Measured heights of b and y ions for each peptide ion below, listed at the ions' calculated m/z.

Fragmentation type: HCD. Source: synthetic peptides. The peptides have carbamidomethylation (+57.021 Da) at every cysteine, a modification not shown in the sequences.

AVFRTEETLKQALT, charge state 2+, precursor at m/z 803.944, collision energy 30
120.0655	3	y1
171.1128	5	b2
233.1496	6	y2
432.2453	12	y4
467.7351	3	b8++
474.2823	7	b4
560.3402	14	y5
575.3300	3	b5
588.3246	4	b10++
645.3566	4	y11++
652.3539	82	b11++
673.4243	2	y6
687.8724	98	b12++
704.3726	14	b6
718.8908	2	y12++
744.4145	45	b13++
774.4720	2	y7
833.4152	25	b7
934.4629	27	b8
1047.5470	100	b9
1175.6418	57	b10
1289.7059	2	y11
1303.7004	6	b11
1374.7375	2	b12

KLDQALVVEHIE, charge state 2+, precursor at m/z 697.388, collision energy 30
148.0604	4	y1
242.1863	7	b2
261.1445	14	y2
357.2133	11	b3
398.2034	27	y3
527.2460	12	y4
556.3090	5	b5
567.3193	100	b10++
623.8613	27	b11++
626.3144	16	y5
669.3930	9	b6
725.3828	11	y6
768.4614	14	b7
838.4669	7	y7
867.5298	11	b8
909.5040	7	y8
996.5724	38	b9
1037.5626	4	y9
1133.6313	9	b10
1152.5895	12	y10
1265.6736	5	y11

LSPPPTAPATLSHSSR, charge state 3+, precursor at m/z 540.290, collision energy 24
201.1234	20	b2
612.8202	50	y12++
661.3466	90	y13++
709.8730	100	y14++